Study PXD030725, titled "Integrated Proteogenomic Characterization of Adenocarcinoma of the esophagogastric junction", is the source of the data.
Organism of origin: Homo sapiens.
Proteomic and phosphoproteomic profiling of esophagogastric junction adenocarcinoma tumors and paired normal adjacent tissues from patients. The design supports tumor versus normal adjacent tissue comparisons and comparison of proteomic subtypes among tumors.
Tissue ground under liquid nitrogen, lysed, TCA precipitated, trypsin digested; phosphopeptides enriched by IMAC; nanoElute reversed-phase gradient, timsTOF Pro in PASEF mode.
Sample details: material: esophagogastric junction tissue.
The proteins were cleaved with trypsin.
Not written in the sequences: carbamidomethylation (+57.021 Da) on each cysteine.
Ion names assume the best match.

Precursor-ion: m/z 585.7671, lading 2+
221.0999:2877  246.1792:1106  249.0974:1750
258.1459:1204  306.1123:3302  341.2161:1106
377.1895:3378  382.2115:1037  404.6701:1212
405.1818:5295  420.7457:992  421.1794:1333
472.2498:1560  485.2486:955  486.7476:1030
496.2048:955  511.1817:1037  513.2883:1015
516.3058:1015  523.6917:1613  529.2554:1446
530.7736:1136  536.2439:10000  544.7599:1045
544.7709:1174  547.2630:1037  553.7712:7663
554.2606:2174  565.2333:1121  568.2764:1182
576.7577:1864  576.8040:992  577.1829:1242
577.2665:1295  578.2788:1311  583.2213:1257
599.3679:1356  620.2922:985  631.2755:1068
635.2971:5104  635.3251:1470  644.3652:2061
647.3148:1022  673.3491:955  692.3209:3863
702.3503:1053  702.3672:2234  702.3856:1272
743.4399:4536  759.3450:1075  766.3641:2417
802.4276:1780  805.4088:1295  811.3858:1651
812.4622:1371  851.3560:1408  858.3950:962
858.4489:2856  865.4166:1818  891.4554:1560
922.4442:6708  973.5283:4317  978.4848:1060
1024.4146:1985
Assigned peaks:
536.2439  y4
635.2971  b5
1024.4146  b8
258.1459  y2-H2O
647.3148  y5-NH3
576.7577  parent-H2O++
577.2665  parent-NH3++
First choice: TFEEKEMEK
P(correct): 65%
Also possible: something unlisted (35%)
Precursor neutral mass: 1169.520 Da